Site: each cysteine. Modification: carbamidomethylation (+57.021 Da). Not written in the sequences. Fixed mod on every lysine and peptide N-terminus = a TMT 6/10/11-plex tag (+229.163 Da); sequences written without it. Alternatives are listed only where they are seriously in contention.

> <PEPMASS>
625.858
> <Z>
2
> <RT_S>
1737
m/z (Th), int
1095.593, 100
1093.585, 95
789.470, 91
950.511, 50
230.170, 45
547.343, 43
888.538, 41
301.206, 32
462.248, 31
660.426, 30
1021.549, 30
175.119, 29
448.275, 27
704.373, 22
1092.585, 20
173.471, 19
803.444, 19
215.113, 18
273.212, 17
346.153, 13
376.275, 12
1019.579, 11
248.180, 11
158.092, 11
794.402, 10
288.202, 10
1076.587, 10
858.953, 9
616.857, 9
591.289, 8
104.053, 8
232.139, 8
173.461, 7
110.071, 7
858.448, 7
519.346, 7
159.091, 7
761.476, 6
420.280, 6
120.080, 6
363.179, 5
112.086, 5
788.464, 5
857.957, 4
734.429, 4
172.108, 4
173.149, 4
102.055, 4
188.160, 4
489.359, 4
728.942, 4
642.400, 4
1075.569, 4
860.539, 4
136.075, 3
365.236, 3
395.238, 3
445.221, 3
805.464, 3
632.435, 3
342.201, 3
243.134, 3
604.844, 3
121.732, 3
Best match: AFVIEVMGR
Conf.: confident
Other possibilities: none
Modifications: only the fixed ones | Formula: C54[13C]4H96N13[15N]O14S | Intensity explained: 60% | Cleavages seen: 8 of 8 | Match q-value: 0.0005 | Source protein: ATP-dependent 6-phosphofructokinase (CTHT_0014530, G0S1R4) | Neutral mass: 1249.701 Da
Marked peaks: 789.470 b5 | 950.511 y8 | 230.170 cleaved tag | 547.343 b3 | 888.538 b6 | 301.206 b1 | 462.248 y4 | 660.426 b4 | 175.119 y1 | 448.275 b2 | 704.373 y6 | 803.444 y7 | 215.113 y2-NH3 | 273.212 a1 | 346.153 y3-NH3 | 1019.579 b7 | 158.092 y1-NH3 | 616.857 precursor-H2O^2 | 591.289 y5 | 104.053 M immonium | 232.139 y2 | 519.346 a3 | 761.476 a5 | 420.280 a2 | 120.080 F immonium | 363.179 y3 | 112.086 R-NH3 immonium | 102.055 E immonium | 860.539 a6 | 445.221 y4-NH3 | 632.435 a4 | 342.201 internal-VIE | 243.134 internal-IE

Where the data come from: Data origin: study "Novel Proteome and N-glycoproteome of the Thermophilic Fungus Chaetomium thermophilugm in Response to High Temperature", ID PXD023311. Sample species: Thermochaetoides thermophila. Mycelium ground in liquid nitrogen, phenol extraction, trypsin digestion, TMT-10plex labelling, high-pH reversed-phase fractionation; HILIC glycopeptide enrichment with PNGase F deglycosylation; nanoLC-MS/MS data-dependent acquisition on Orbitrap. Experimental condition: strain: CGMCC 3.17990; material: mycelium; medium: CCM medium; time: 3 days growth; temperature: 30, 50 and 55 °C mixed in one TMT set; fraction: 5. The protease used was trypsin. Run on Q Exactive Plus, fragmented with HCD.